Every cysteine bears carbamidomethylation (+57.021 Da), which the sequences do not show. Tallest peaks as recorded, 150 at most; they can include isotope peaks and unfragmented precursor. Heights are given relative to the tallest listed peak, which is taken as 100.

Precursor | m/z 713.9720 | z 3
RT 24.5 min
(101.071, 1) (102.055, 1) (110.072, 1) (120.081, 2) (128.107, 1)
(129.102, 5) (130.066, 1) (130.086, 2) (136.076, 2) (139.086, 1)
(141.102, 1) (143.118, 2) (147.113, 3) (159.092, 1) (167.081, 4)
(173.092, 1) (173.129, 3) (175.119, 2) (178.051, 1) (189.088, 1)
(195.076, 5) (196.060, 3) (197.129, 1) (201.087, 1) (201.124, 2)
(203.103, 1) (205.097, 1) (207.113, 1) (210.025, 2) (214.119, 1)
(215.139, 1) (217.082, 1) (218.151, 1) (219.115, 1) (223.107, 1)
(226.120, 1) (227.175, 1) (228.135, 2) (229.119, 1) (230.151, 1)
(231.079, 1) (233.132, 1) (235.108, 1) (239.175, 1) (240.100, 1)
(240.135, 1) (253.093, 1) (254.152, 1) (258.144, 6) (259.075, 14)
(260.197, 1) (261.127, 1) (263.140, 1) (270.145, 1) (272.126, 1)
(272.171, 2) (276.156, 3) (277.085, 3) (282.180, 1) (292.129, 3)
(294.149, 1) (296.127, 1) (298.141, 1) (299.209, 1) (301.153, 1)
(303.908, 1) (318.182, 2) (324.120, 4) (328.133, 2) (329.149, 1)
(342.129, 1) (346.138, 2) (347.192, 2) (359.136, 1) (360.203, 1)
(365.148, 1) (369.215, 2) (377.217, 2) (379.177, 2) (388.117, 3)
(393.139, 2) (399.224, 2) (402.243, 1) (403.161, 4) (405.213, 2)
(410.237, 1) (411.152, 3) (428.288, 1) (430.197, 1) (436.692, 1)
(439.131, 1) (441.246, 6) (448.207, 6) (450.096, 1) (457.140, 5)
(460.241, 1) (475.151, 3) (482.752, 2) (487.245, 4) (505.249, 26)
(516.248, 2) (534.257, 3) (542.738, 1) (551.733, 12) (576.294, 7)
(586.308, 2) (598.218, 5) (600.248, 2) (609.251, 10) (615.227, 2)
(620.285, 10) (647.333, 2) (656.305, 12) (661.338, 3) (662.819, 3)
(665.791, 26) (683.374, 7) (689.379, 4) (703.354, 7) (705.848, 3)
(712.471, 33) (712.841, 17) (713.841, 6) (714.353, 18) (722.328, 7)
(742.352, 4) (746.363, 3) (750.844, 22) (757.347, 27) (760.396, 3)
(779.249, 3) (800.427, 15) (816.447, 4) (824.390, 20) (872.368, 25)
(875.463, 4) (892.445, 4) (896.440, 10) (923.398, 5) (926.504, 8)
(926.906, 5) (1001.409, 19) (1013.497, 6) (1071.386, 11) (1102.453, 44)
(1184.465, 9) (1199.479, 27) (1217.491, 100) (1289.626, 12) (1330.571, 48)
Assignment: EM[Oxidation]ESFGLLDTEDHDGTAEK (very strong)
Mods: oxidation on M2
Chemical formula: C88H134N22O38S
Mass error: -0.4 ppm
Intensity explained: 57%
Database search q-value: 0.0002
Order taken from the database: E1-M2, E3-S4, D14-T16
Fragment annotation: 102.06 = a1; 110.07 = immonium H; 120.08 = immonium F; 129.10 = y1-18; 130.07 = y2-17^2; 130.09 = y1-17; 147.11 = y1; 173.09 = internal-TA; 189.09 = internal-ES-28; 201.09 = internal-AE; 201.12 = internal-LD-28; 205.10 = internal-FG; 207.11 = internal-SF-28; 217.08 = internal-ES; 227.18 = internal-LL; 229.12 = internal-LD; 235.11 = internal-SF; 253.09 = internal-DH; 258.14 = y2-18; 259.08 = b2-18; 276.16 = y2; 277.09 = b2; 292.13 = internal-SFG; 318.18 = internal-FGL; 342.13 = b3-64; 347.19 = y3; 379.18 = y7^2; 388.12 = b3-18; 399.22 = internal-GLLD; 405.21 = internal-SFGL; 436.69 = y8^2; 475.15 = b4-18; 487.25 = y5-18; 542.74 = y10-18^2; 551.73 = y10^2; 600.25 = y11-18^2; 609.25 = y11^2; 620.29 = y6; 665.79 = y12^2; 722.33 = y13^2; 750.84 = y14^2; 757.35 = y7; 824.39 = y15^2; 872.37 = y8; 923.40 = y17-18^2; 1001.41 = y9; 1102.45 = y10; 1199.48 = y11-18; 1217.49 = y11; 1330.57 = y12

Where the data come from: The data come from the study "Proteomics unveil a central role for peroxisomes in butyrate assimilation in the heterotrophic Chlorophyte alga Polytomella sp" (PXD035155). organism=Polytomella sp. SAG 198.80. Conditions of this sample: strain: SAG 198.80; material: cells; medium: HAP medium with acetate (1 gC/L); time: exponential growth phase. enzyme=trypsin. Measured on Q Exactive HF.